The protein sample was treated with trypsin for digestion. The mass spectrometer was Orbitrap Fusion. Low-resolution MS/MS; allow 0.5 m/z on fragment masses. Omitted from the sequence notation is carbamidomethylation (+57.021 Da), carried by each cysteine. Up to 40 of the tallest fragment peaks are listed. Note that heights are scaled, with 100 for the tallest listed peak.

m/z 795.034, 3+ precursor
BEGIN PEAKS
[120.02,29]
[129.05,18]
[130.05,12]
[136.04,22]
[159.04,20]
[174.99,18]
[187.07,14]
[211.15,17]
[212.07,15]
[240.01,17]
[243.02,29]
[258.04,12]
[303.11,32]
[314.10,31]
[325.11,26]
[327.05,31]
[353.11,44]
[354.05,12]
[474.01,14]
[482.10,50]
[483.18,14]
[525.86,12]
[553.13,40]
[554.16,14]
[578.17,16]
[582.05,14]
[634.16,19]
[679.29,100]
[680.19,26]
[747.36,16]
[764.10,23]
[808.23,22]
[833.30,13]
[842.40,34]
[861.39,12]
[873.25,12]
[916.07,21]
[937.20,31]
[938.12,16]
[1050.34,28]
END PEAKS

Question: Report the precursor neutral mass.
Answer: 2382.080 Da [(m/z − 1.00728) × 3].

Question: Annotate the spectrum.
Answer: 174.99 y(1); 303.11 y(2); 578.17 y(4); 808.23 y(6); 937.20 y(7); 1050.34 y(8); 525.86 y(8)(2+); 842.40 y(14)(2+); 916.07 y(15)(2+); 240.01 b(2); 353.11 b(3); 482.10 b(4); 553.13 b(5); 833.30 y(14)-H2O(2+); 325.11 a(3); 679.29 y(11)(2+) or y(5); 120.02 immonium F; 354.05 b(3) 13C; 483.18 b(4) 13C; 554.16 b(5) 13C; 938.12 y(7) 13C

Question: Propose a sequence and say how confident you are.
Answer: (-17.03)-QQIEAFPNDPPILEETCDQR
Estimated confidence: secure, 99%